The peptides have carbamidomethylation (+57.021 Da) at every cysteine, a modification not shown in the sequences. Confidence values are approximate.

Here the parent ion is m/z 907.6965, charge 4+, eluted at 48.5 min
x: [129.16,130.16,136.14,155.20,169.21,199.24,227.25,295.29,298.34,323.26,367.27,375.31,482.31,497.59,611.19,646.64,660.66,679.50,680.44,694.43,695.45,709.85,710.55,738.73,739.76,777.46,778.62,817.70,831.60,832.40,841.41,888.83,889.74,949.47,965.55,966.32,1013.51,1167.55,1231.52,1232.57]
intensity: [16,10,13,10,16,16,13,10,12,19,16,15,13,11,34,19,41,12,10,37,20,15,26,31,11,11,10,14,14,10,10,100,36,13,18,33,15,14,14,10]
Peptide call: IIAVGHQHHLNVVGWNPGPALSVSMGDM[Oxidation]PDDGYK
ID confidence: very likely
PTMs: oxidation on M28 | Elemental formula: C160H243N45O48S2 | Bond coverage: 15 of 33 | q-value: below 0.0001 | Observed mass: 3626.757 Da
Annotation: 888.83 (b_16++); 660.66 (b_12++); 694.43 (y_6); 611.19 (b_11++); 738.73 (b_14++); 695.45 (y_6 iso1); 965.55 (b_18++); 367.27 (y_3); 129.16 (y_1-H2O); 199.24 (a_2); 1013.51 (y_9); 831.60 (b_15++); 1231.52 (y_11); 227.25 (b_2); 482.31 (y_4); 136.14 (imm Y); 298.34 (b_3); 497.59 (b_9++); 1232.57 (y_11 iso1); 841.41 (y_7)

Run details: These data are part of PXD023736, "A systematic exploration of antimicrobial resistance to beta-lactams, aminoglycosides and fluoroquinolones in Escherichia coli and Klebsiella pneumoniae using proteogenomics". Sampled organism(s): Escherichia coli. The sample: material: cell pellet; medium: Mueller-Hinton II broth; time: overnight culture. The digesting enzyme was trypsin. These are HCD spectra acquired on Orbitrap Fusion Lumos. Expect fragment mass errors of up to 0.5 m/z.